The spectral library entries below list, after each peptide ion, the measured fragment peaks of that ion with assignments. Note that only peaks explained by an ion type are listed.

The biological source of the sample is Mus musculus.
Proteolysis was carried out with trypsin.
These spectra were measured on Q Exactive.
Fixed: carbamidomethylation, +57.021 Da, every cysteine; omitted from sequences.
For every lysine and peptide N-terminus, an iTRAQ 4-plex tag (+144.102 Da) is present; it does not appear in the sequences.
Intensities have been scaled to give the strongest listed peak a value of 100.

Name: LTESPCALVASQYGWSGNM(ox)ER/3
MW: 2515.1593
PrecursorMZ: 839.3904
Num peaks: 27
136.076 19 imm(Y)
145.108 19 cleaved tag
159.092 21 imm(W)
175.119 41 y_1
216.098 15 internal SQ
258.193 11 b_1
304.161 9 y_2
329.127 9 internal PCA
488.284 29 b_3
557.305 36 b_4-H2O
558.263 18 y_5-CH4SO
575.316 93 b_4
622.261 14 y_5
645.295 36 y_6-CH4SO
709.294 19 y_6
831.375 18 y_7-CH4SO
832.399 42 b_6
875.442 13 a_7
888.396 60 y_8-CH4SO
903.436 100 b_7
952.393 26 y_8
1016.520 46 b_8
1051.459 38 y_9-CH4SO
1115.455 14 y_9
1179.518 10 y_10-CH4SO
1266.549 18 y_11-CH4SO
1337.584 15 y_12-CH4SO
Reliability: firm

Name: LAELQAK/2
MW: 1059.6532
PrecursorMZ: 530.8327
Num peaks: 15
145.108 100 cleaved tag
230.198 35 a_1
258.193 40 b_1
291.215 65 y_1
362.252 60 y_2
430.279 12 a_3
458.273 57 b_3
472.302 12 y_3-H2O
473.283 33 y_3-NH3
490.311 24 y_3
571.357 22 b_4
603.395 42 y_4
699.416 15 b_5
732.438 27 y_5
803.472 75 y_6
Reliability: firm

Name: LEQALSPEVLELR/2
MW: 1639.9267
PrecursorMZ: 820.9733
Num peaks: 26
145.108 44 cleaved tag
158.092 15 y_1-NH3
175.119 100 y_1
227.103 34 internal PE
230.198 20 a_1
258.193 37 b_1
288.203 74 y_2
314.134 15 internal SPE
326.171 35 internal PEV
359.242 16 a_2
387.236 36 b_2
487.300 17 a_3
498.264 25 b_3-NH3
515.294 89 b_3
586.332 89 b_4
629.398 30 y_5
699.415 28 b_5
768.440 14 b_6-H2O
786.450 19 b_6
855.493 62 y_7
942.525 70 y_8
1055.610 58 y_9
1126.647 54 y_10
1237.683 25 y_11-NH3
1254.702 34 y_11
1383.748 39 y_12
Reliability: firm

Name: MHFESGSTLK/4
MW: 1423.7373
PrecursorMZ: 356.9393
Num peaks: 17
102.055 4 imm(E)
110.071 59 imm(H)
120.081 55 imm(F)
145.061 3 internal SG
145.108 24 cleaved tag
207.108 4 b_2++
276.150 5 b_1
280.642 6 b_3++
291.215 100 y_1
345.164 8 b_4++
379.674 5 b_5-H2O++
385.214 7 a_2
388.679 4 b_5++
404.299 26 y_2
413.209 32 b_2
532.281 3 a_3
560.277 5 b_3
Reliability: good

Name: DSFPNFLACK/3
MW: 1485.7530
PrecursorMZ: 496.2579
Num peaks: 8
120.081 100 imm(F)
145.108 9 cleaved tag
291.214 28 y_1
451.245 22 y_2
466.244 10 a_3
494.237 31 b_3
522.283 29 y_3
705.333 24 b_5
Reliability: firm

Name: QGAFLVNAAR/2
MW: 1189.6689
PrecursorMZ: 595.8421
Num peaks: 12
145.108 61 cleaved tag
158.092 21 y_1-NH3
175.119 100 y_1
273.168 22 b_1
401.227 25 b_3
530.305 16 y_5
548.296 35 b_4
587.329 29 precursor-NH3++
643.390 17 y_6
661.379 32 b_5
790.459 24 y_7
918.517 78 y_9
Reliability: firm